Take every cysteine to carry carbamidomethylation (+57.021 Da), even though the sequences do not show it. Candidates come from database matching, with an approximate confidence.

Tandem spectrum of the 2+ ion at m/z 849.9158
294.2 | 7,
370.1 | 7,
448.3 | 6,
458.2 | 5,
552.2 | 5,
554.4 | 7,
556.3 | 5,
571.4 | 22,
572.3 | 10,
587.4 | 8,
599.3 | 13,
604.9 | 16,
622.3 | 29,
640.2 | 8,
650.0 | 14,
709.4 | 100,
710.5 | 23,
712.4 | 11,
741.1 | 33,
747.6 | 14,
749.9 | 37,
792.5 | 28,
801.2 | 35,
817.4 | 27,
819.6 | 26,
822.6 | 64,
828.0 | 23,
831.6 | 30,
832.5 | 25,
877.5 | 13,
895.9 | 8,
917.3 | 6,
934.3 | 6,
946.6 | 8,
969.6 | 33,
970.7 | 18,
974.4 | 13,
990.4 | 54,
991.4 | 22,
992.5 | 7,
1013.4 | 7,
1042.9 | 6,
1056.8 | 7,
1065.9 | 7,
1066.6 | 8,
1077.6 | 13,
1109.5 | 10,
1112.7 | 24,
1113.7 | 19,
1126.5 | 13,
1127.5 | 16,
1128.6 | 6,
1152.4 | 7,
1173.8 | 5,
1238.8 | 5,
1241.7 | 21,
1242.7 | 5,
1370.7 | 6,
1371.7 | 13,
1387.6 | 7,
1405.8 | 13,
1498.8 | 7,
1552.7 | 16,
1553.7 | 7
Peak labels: 294.2 y2+; 622.3 y5+; 709.4 y6+; 822.6 y7+; 969.6 y8+; 1112.7 y9+; 1241.7 y10+; 1370.7 y11+; 1498.8 y12+; 749.9 y12++; 458.2 b4+; 587.4 b5+; 877.5 b7+; 990.4 b8+; 1077.6 b9+; 1405.8 b12+; 1552.7 b13+; 741.1 y12-H2O++; 712.4 b6-H2O+; 1387.6 b12-H2O+; 710.5 y6+ isotope; 970.7 y8+ isotope; 991.4 b8+ isotope; 1113.7 y9+ isotope; 1242.7 y10+ isotope; 1553.7 b13+ isotope
Candidates: {"AEQEEE[Methyl]FISNTLFK": "90%"}
PTMs: methylation on E6; Intensity explained: 56%; Bond coverage: 10 of 13; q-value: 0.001; Source protein: Coiled-coil domain-containing protein 6 (CCDC6, Q16204); Measured neutral mass: 1697.817 Da; Residues the ladder does not order: A1-E2, N10-L12

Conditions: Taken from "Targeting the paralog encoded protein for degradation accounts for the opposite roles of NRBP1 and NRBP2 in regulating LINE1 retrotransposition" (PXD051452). Organism(s): Homo sapiens. Sample conditions: strain: MCF-7; material: cells; extract: immunoprecipitate, in-gel trypsin digest. Proteolysis was carried out with trypsin. Fragment masses are of low resolution, good to about 0.5 m/z.